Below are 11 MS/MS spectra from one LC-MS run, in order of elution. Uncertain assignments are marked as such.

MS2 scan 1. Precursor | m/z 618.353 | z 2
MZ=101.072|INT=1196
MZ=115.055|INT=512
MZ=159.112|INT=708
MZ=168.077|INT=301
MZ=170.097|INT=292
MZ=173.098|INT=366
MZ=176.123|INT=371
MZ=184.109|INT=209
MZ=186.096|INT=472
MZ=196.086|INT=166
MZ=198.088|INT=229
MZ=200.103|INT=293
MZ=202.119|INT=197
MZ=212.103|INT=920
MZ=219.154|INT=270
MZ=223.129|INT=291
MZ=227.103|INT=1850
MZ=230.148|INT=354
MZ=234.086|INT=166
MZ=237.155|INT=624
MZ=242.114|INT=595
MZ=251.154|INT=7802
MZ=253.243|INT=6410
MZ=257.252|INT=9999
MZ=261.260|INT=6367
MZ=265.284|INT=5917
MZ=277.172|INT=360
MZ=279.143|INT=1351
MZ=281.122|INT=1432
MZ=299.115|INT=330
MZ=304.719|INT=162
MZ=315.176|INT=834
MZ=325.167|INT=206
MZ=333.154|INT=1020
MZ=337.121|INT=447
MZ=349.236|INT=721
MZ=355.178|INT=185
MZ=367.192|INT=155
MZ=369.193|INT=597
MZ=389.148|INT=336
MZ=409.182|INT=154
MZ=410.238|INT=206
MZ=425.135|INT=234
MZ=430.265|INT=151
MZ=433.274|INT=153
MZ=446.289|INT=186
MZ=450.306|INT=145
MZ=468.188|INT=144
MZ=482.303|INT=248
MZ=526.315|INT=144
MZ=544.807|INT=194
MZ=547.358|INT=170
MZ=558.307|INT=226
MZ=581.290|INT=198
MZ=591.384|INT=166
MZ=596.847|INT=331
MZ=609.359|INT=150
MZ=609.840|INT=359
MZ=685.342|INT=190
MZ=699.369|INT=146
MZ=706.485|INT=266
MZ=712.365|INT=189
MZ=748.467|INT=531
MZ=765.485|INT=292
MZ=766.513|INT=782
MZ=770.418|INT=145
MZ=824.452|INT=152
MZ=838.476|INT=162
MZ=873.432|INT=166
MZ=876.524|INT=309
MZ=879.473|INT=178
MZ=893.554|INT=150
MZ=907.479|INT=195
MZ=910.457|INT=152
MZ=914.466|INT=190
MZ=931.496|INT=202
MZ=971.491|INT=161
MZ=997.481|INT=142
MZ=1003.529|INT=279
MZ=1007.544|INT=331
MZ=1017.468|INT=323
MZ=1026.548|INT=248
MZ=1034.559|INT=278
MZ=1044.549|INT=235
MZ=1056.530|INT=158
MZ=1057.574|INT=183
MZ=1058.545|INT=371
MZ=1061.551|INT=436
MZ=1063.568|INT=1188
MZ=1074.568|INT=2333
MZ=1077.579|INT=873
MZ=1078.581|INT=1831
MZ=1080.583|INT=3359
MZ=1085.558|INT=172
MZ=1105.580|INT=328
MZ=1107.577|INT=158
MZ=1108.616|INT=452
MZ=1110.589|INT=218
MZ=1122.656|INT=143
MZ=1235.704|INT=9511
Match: [+42.0106]-AQTQGTK[+304.2071]R, probability 0.90
PTMs: acetylation on the N-terminus and a TMTpro tag on K7
Fragment matches: 765.49 is y4 | 893.55 is y5 +Q | 1122.66 is y7 +QT | 242.11 is b2 +[+42.0106]-AQ | 748.47 is y4-NH3 | 876.52 is y5-NH3 | 1044.55 is b7-NH3 | 609.36 is precursor-H2O^2+ | 609.84 is precursor-NH3^2+ | 1235.70 is precursor | 101.07 is imm Q

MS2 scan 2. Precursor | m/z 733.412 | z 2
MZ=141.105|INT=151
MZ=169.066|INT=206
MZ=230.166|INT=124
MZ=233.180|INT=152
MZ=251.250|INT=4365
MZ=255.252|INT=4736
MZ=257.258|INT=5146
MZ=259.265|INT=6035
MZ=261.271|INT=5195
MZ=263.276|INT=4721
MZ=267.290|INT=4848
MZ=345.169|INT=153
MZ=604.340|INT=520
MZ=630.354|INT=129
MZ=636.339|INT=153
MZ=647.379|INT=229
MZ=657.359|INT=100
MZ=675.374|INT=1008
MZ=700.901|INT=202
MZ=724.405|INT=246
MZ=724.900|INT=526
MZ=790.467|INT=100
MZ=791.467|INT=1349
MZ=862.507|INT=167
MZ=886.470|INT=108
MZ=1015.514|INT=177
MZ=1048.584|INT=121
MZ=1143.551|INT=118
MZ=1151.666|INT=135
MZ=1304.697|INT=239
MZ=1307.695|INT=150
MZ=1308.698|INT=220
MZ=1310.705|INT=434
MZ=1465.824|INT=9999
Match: [+304.2071]-NGQAPNEK[+304.2071], probability 0.90
PTMs: a TMTpro tag on the N-terminus and a TMTpro tag on K8
Fragment matches: 791.47 is y4 | 862.51 is y5 +A | 604.34 is b3 +[+304.2071]-NGQ | 675.37 is b4 +A | 886.47 is b6 +PN | 1015.51 is b7 +E | 657.36 is b4-H2O | 647.38 is a4 | 724.41 is precursor-H2O^2+ | 724.90 is precursor-NH3^2+ | 1465.82 is precursor

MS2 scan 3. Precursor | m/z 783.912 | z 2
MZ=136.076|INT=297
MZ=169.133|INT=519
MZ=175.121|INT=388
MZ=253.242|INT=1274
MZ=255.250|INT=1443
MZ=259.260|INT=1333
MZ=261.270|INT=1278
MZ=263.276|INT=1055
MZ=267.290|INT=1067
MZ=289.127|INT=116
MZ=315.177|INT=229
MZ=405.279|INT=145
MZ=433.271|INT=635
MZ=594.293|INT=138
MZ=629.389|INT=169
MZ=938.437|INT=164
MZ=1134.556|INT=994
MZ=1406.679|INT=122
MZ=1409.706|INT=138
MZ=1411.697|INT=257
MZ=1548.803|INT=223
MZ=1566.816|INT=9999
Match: [+304.2071]-QPVAGSEGAQYR, probability 0.90
PTMs: a TMTpro tag on the N-terminus
Fragment matches: 175.12 is y1 +R | 594.29 is y5 | 938.44 is y9 | 1134.56 is y11 +PV | 433.27 is b1 +[+304.2071]-Q | 629.39 is b3 +PV | 405.28 is a1 | 1566.82 is precursor | 136.08 is imm Y

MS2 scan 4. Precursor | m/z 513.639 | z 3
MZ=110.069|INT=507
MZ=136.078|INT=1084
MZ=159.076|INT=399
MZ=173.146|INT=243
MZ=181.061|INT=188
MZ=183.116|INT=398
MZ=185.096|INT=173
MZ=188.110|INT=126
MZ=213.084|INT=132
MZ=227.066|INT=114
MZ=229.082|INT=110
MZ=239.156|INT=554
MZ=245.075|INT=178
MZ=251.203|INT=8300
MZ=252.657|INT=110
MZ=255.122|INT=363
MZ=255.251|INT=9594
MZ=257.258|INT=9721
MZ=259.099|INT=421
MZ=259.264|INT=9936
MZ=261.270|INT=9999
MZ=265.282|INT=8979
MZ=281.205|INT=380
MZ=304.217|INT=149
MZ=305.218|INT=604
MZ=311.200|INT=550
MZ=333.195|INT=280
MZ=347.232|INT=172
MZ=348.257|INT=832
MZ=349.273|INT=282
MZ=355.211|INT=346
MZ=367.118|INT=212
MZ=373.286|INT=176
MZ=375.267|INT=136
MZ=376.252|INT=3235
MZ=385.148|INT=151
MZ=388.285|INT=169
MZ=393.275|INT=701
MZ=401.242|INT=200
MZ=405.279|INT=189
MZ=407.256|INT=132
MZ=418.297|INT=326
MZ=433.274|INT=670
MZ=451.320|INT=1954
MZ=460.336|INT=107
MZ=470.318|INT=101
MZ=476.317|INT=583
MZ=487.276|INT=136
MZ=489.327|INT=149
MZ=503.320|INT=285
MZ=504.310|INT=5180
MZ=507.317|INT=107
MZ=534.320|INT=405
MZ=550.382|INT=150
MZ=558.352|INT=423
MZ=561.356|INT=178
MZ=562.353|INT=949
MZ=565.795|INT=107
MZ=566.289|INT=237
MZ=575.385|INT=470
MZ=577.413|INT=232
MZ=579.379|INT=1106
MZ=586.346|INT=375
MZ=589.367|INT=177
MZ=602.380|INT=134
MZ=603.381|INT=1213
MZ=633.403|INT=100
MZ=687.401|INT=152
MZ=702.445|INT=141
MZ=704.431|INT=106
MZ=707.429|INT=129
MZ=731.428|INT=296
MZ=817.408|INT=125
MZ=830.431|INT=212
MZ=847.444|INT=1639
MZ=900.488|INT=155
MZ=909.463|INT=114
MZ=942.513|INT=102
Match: [+304.2071]-AQVEDLQK[+304.2071], probability 0.99
PTMs: a TMTpro tag on the N-terminus and a TMTpro tag on K8
Fragment matches: 451.32 is y1 +K[+304.2071] | 579.38 is y2 +Q | 376.25 is b1 +[+304.2071]-A | 504.31 is b2 +Q | 603.38 is b3 +V | 847.44 is b5 +ED | 562.35 is y2-NH3 | 942.51 is b6-H2O | 348.26 is a1 | 476.32 is a2 | 575.39 is a3

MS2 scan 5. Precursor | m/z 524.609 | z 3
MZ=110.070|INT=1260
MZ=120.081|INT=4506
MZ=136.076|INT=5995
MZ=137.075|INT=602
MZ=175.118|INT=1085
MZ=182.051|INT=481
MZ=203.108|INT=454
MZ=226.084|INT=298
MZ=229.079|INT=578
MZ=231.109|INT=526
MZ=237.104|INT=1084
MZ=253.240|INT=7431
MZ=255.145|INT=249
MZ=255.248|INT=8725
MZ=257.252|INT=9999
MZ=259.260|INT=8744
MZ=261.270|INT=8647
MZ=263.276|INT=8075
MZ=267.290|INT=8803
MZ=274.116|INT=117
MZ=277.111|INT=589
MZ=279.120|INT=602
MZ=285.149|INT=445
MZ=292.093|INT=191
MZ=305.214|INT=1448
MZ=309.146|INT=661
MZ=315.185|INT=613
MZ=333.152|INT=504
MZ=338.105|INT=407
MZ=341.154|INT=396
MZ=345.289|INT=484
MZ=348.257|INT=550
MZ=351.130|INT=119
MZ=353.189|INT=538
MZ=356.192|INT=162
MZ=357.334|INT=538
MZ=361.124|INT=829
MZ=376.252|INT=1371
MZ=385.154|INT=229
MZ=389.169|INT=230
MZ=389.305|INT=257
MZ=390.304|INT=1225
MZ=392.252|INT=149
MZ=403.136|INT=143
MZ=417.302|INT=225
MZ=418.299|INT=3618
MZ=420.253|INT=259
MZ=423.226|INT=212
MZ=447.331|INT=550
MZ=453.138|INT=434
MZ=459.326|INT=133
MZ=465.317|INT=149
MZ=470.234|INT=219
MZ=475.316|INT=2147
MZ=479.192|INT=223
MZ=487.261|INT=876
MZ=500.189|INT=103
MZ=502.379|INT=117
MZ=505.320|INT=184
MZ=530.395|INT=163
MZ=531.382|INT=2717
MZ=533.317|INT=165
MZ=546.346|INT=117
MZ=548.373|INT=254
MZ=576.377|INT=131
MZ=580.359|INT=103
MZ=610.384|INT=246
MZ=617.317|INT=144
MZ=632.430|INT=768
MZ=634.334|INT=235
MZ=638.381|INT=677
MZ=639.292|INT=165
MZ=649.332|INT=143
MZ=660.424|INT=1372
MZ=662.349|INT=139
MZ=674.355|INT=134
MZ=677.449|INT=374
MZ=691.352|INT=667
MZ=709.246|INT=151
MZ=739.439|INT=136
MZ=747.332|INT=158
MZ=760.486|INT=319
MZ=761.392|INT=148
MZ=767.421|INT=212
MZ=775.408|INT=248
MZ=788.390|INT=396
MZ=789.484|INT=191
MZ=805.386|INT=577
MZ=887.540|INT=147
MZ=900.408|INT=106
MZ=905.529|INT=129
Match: [+304.2071]-AVYENGFNTPR, probability 0.99
PTMs: a TMTpro tag on the N-terminus
Fragment matches: 175.12 is y1 +R | 487.26 is y4 +NTP | 634.33 is y5 +F | 691.35 is y6 +G | 805.39 is y7 +N | 376.25 is b1 +[+304.2071]-A | 475.32 is b2 +V | 638.38 is b3 +Y | 767.42 is b4 +E | 255.15 is y2-NH3 | 356.19 is y3-NH3 | 470.23 is y4-NH3 | 348.26 is a1 | 447.33 is a2 | 610.38 is a3 | 120.08 is imm F | 136.08 is imm Y | 305.21 is intact tag

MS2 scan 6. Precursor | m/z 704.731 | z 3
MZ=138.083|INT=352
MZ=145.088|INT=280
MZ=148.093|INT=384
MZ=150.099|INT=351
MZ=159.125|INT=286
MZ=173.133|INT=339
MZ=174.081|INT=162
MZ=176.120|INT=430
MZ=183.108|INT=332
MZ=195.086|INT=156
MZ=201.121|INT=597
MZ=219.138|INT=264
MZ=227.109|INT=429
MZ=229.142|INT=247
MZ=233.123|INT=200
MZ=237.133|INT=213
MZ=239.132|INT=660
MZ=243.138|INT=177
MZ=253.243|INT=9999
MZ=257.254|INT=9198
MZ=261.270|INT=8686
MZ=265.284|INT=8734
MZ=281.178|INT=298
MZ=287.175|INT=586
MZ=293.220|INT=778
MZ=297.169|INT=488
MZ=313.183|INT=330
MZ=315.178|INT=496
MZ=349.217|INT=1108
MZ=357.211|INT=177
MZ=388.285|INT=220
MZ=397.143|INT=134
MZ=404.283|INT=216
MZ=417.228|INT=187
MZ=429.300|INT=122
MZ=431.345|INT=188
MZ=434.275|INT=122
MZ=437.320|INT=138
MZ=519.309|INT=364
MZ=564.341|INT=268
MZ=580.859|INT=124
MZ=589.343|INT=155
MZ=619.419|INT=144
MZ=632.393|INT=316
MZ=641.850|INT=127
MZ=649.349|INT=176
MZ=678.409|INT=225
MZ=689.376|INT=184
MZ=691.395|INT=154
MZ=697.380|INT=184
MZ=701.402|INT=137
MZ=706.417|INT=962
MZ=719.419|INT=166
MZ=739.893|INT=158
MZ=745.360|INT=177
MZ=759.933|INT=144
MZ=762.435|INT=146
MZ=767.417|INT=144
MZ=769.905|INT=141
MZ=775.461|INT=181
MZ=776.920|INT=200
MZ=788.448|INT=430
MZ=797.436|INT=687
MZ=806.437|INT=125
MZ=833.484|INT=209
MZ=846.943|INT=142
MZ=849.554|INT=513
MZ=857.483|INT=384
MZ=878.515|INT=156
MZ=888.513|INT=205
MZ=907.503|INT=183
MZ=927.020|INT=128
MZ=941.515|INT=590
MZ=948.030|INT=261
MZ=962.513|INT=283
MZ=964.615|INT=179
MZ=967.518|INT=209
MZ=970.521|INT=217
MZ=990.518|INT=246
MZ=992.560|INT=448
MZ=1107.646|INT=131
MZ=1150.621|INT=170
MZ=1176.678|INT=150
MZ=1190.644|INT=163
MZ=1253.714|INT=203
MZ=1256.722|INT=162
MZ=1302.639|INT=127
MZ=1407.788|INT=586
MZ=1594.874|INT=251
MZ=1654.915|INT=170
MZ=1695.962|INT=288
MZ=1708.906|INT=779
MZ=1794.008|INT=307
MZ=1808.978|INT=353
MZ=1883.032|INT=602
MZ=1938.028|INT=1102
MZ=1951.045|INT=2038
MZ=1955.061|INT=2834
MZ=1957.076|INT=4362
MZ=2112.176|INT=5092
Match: [+304.2071]-VDLSSEQAEK[+304.2071]LER, probability 0.90
PTMs: a TMTpro tag on the N-terminus and a TMTpro tag on K10
Fragment matches: 849.55 is y4 | 589.34 is y7^2+ +QAE | 697.38 is y9^2+ +SE | 797.44 is y11^2+ +LS | 1708.91 is y12 +D | 404.28 is b1 +[+304.2071]-V | 519.31 is b2 +D | 632.39 is b3 +L | 719.42 is b4 +S | 1695.96 is b10 | 701.40 is b4-H2O | 788.45 is b5-H2O | 2112.18 is precursor

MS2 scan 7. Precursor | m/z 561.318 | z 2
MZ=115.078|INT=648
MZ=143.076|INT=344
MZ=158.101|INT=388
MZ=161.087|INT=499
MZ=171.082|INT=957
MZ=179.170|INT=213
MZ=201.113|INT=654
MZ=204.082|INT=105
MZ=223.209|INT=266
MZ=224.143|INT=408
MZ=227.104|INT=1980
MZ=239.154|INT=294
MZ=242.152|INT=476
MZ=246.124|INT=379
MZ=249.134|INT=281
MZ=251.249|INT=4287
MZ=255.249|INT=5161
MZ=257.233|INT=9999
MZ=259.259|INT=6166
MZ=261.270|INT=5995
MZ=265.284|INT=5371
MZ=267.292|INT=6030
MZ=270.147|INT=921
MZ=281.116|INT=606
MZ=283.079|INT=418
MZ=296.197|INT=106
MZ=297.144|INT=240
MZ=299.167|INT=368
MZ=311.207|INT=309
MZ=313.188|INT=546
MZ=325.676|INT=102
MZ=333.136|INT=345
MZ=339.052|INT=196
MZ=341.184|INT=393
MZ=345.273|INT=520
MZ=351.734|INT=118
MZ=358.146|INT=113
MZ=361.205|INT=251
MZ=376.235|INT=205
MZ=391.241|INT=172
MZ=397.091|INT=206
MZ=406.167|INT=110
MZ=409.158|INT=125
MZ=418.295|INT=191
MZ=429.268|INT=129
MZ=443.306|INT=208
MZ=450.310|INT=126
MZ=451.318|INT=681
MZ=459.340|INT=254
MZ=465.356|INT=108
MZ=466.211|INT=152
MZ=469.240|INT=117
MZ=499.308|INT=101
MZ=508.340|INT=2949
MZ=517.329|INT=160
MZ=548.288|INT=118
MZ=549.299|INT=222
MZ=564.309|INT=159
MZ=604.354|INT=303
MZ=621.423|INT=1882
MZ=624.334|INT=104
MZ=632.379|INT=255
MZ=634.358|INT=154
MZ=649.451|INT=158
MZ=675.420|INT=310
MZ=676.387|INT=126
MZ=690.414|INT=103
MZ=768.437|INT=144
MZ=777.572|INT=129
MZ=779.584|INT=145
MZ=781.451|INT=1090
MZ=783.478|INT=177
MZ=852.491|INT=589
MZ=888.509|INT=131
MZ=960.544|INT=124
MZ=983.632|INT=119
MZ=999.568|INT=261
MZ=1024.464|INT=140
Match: [+42.0106]-AGVAC[+57.0215]LGK[+304.2071], probability 0.90
PTMs: acetylation on the N-terminus, carbamidomethylation on C5 and a TMTpro tag on K8
Fragment matches: 451.32 is y1 +K[+304.2071] | 508.34 is y2 +G | 621.42 is y3 +L | 781.45 is y4 +C[+57.0215] | 852.49 is y5 +A | 270.15 is b3 +[+42.0106]-AGV | 341.18 is b4 +A | 242.15 is a3 | 313.19 is a4

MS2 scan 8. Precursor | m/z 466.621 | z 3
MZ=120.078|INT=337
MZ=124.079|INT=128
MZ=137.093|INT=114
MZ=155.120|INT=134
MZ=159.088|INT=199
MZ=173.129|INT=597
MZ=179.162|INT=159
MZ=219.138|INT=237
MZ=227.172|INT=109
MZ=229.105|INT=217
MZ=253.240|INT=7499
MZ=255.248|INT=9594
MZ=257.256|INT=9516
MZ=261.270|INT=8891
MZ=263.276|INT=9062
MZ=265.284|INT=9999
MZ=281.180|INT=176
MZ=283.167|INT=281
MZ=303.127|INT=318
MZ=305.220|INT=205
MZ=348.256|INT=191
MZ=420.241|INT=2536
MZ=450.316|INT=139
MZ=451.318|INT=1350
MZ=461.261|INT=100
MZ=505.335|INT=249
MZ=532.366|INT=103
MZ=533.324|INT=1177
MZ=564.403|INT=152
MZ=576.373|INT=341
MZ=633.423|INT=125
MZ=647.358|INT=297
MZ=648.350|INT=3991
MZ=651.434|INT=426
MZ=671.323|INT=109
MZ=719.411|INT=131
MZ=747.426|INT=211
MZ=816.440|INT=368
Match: [+304.2071]-DLDVSIK[+304.2071], probability 0.99
PTMs: a TMTpro tag on the N-terminus and a TMTpro tag on K7
Fragment matches: 451.32 is y1 +K[+304.2071] | 564.40 is y2 +I | 651.43 is y3 +S | 420.24 is b1 +[+304.2071]-D | 533.32 is b2 +L | 648.35 is b3 +D | 747.43 is b4 +V | 633.42 is y3-H2O | 816.44 is b5-H2O

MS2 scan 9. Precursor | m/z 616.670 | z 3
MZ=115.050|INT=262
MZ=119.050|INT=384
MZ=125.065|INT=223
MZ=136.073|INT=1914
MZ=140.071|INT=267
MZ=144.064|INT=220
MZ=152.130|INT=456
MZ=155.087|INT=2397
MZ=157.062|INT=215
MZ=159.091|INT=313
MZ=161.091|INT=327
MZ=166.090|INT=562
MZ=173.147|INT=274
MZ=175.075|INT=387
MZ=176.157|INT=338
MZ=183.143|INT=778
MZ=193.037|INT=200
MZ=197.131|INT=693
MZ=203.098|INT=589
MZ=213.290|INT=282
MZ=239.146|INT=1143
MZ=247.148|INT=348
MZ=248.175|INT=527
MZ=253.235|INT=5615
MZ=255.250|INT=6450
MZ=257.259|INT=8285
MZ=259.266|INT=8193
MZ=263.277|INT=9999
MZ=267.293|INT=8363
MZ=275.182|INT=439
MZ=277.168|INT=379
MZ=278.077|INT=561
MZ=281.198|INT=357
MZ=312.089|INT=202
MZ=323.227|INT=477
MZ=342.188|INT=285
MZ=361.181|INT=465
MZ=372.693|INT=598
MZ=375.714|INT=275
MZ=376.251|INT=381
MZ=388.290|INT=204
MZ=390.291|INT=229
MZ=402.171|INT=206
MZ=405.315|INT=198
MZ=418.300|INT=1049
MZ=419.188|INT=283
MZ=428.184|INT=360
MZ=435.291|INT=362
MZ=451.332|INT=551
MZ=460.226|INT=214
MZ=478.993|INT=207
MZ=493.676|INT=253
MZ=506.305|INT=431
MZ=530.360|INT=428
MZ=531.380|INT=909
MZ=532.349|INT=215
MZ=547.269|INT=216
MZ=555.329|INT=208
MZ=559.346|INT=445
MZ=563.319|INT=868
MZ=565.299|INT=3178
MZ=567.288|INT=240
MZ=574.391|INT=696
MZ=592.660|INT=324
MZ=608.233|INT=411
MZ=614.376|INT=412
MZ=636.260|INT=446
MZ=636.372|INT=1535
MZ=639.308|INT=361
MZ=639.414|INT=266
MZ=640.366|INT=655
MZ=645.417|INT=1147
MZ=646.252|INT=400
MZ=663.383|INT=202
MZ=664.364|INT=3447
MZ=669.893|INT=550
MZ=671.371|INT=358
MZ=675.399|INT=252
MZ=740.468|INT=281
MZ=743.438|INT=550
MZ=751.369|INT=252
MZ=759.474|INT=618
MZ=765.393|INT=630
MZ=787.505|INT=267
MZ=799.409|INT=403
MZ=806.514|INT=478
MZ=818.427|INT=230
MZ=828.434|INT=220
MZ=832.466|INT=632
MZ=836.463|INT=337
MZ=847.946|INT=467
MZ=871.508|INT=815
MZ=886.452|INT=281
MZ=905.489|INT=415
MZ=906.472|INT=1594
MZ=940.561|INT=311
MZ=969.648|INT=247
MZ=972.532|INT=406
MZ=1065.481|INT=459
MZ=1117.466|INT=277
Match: [+304.2071]-MEVPGSVTEYK[+304.2071], probability 0.90
PTMs: a TMTpro tag on the N-terminus and a TMTpro tag on K11
Fragment matches: 614.38 is y2 +YK[+304.2071] | 743.44 is y3 +E | 565.30 is b2 +[+304.2071]-ME | 664.36 is b3 +V | 818.43 is b5 +PG | 905.49 is b6 +S | 636.37 is a3 | 136.07 is imm Y

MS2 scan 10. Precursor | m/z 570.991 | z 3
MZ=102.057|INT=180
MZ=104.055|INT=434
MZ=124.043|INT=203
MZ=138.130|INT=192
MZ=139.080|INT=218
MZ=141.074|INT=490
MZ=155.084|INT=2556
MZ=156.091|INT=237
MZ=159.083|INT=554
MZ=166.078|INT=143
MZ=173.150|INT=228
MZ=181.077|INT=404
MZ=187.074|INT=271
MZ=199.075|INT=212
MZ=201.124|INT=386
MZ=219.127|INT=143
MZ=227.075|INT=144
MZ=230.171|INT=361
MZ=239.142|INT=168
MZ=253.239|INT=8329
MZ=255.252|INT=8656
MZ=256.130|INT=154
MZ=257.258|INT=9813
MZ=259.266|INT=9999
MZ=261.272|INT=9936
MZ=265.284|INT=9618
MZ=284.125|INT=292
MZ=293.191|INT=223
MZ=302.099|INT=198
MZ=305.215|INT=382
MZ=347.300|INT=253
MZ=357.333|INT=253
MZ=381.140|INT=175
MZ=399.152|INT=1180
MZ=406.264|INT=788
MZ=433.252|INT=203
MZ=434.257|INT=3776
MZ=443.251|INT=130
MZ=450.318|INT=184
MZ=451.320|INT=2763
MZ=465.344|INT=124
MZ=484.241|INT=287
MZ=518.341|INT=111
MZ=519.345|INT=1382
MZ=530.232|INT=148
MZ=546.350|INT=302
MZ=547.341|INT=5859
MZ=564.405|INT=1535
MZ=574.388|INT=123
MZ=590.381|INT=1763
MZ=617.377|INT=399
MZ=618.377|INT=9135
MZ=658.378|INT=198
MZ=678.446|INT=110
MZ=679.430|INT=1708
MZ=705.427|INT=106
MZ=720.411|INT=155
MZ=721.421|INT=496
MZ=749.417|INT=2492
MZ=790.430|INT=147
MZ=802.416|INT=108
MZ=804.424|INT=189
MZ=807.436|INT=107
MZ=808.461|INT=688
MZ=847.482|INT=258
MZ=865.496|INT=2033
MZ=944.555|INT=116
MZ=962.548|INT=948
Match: [+304.2071]-ELAMPGEDLK[+304.2071], probability 0.99
PTMs: a TMTpro tag on the N-terminus and a TMTpro tag on K10
Fragment matches: 451.32 is y1 +K[+304.2071] | 564.41 is y2 +L | 679.43 is y3 +D | 865.50 is y5 +GE | 433.25 is y5^2+ | 962.55 is y6 +P | 434.26 is b1 +[+304.2071]-E | 547.34 is b2 +L | 618.38 is b3 +A | 749.42 is b4 +M | 847.48 is y5-H2O | 406.26 is a1 | 519.35 is a2 | 590.38 is a3 | 721.42 is a4 | 284.13 is internal PGE | 302.10 is internal GED | 399.15 is internal PGED | 104.06 is imm M | 305.22 is intact tag

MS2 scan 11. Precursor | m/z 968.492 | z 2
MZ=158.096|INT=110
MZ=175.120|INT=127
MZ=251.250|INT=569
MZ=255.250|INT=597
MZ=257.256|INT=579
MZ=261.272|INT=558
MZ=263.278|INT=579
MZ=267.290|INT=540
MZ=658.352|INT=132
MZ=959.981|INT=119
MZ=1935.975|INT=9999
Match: [+304.2071]-DDNSGQMLLPLSDAR, probability 0.60
Fragment matches: 175.12 is y1 +R | 658.35 is y6 | 959.98 is precursor-NH3^2+ | 1935.98 is precursor

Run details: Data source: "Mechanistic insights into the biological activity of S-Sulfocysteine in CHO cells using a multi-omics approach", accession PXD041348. Sample organism: Cricetulus griseus. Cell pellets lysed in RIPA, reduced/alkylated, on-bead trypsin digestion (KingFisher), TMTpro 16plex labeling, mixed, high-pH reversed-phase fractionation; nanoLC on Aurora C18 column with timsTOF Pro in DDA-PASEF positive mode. Sample details: run type: fraction series; strain: CHO-K1 GS; material: cells; extract: tryptic peptides, high pH reversed-phase fraction; fraction: fraction 2. Proteolysis was carried out with trypsin. Acquisition was done on timsTOF Pro.